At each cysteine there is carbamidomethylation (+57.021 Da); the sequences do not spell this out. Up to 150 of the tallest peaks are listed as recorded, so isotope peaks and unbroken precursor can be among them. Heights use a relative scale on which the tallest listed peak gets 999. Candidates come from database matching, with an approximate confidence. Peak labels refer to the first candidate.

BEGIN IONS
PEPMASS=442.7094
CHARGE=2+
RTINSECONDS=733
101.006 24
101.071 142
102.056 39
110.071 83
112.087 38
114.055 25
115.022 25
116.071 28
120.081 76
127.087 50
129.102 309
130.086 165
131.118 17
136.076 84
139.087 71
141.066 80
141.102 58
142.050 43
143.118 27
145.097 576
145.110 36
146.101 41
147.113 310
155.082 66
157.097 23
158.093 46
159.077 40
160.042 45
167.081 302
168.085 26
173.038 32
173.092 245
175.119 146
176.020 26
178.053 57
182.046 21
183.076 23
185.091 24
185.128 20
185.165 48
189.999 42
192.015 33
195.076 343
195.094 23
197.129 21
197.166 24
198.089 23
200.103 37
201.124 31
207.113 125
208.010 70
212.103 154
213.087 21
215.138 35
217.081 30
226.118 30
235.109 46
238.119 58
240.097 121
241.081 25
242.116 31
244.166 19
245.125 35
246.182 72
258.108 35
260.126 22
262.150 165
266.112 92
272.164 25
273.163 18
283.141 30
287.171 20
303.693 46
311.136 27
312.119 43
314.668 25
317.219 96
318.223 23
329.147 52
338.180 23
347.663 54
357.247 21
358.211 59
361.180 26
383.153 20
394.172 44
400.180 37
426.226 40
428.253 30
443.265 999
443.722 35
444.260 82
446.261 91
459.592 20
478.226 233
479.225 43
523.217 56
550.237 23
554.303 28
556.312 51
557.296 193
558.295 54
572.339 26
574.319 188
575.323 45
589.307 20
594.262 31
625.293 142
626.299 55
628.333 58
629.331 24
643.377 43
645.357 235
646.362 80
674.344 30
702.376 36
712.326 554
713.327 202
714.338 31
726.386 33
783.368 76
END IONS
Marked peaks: 175.119 (y1 +R), 262.150 (y2 +S), 478.226 (y4 +SE), 625.293 (y5 +F), 712.326 (y6 +S), 783.368 (y7 +A), 173.092 (b2 +TA), 260.126 (b3 +S), 158.093 (y1-NH3), 245.125 (y2-NH3), 347.663 (y6-H2O 2+), 155.082 (b2-H2O), 242.116 (b3-H2O), 145.097 (a2), 102.056 (immonium E), 112.087 (immonium R-NH3), 120.081 (immonium F), 146.101 (a2 M+1), 479.225 (y4 M+1), 626.299 (y5 M+1), 713.327 (y6 M+1)
Rank 1: TASFSESR (firm, 99%)
Modified residues: none | Chemical formula: C36H57N11O15 | Mass error: +0.8 ppm | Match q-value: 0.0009 | Protein's organism: Mus musculus | Stretches of unproven order: S5-E6

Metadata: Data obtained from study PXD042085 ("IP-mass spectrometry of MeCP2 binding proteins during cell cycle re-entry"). The sample was prepared from Mus musculus. Experimental condition: strain: NIH3T3; material: cells; time: 9 hours. Digestion: trypsin. Tandem mass spectra were obtained on Q Exactive.